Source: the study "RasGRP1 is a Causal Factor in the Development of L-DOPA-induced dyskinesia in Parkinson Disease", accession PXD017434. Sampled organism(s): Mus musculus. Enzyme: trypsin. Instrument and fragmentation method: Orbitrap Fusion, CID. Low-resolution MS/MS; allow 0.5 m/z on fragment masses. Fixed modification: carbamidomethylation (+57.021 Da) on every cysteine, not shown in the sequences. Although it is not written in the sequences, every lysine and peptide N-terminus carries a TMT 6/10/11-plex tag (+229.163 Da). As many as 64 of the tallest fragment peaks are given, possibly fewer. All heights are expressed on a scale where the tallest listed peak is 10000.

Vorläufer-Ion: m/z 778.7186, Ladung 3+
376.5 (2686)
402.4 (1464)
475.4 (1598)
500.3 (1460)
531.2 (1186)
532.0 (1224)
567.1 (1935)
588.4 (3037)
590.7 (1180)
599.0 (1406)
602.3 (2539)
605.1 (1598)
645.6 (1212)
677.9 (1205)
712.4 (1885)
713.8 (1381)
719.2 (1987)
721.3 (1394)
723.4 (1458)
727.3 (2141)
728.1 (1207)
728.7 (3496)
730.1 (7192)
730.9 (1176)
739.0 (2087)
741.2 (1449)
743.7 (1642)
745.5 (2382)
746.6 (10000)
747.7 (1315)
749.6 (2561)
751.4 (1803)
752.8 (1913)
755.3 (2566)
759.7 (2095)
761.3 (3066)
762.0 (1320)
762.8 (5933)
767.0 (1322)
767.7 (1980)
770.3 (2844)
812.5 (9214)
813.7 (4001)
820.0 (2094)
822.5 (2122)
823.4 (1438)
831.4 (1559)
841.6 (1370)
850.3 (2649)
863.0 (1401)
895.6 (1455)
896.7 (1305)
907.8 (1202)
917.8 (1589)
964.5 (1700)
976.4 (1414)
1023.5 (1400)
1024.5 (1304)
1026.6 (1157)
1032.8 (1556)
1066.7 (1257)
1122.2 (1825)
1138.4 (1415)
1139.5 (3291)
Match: AETAPLPTSVDDT(+79.97)PEVLNR
ID confidence: 0.95
Other candidates: none
Chemical formula: C94[13C]4H162N24[15N]O38P | Share of listed intensity explained: 25% | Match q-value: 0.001
Fragment annotation:
746.6 p-H3PO4+++
812.5 b6+
602.3 b4+
727.3 y6+
402.4 y3+ or a2+
1138.4 y9+
599.0 b10++
1023.5 y8+ or b17++
713.8 b12++ or y12++
762.0 y13++
728.1 y6+ 13C
531.2 b3+